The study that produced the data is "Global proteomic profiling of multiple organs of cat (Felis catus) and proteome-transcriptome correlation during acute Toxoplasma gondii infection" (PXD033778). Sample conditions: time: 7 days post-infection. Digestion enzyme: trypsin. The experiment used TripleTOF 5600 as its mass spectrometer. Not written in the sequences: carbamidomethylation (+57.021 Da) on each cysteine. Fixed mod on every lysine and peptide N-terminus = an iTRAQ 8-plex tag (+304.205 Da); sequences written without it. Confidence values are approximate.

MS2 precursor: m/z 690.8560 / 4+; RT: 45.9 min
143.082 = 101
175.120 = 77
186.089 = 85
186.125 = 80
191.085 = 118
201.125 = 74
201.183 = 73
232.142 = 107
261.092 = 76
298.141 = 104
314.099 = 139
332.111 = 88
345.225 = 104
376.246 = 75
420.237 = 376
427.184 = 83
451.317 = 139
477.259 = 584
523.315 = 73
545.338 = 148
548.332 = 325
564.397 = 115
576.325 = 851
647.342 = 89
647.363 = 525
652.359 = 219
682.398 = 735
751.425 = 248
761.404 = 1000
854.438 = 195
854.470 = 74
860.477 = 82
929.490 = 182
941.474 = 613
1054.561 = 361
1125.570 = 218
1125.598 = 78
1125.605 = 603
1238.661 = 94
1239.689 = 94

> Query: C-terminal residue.
Arginine, i.e. R.

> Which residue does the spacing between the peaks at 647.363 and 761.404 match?
With a residue mass of 114.043, asparagine (N) matches the gap of 114.041.

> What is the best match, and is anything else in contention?
DGVANVSMEDSLIALSGDHSIIGR - firm, 99%

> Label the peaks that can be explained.
175.120 y1 | 232.142 y2 | 345.225 y3 | 545.338 y5 | 682.398 y6 | 854.438 y8 | 941.474 y9 | 1054.561 y10 | 1125.598 y11 | 1238.661 y12 | 420.237 b1 | 477.259 b2 | 576.325 b3 | 647.363 b4 | 761.404 b5 | 860.477 b6 | 929.490 b7-H2O | 548.332 a3

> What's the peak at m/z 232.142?
m/z 232.142 is labelled y2, which refers to the last 2 residues (GR), charge 1+.

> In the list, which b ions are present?
b1, b2, b3, b4, b5 and b6.

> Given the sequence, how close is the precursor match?
The calculated m/z is 690.8589, so the error is -4.3 ppm.

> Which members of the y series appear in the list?
y1, y2, y3, y5, y6, y8, y9, y10, y11 and y12.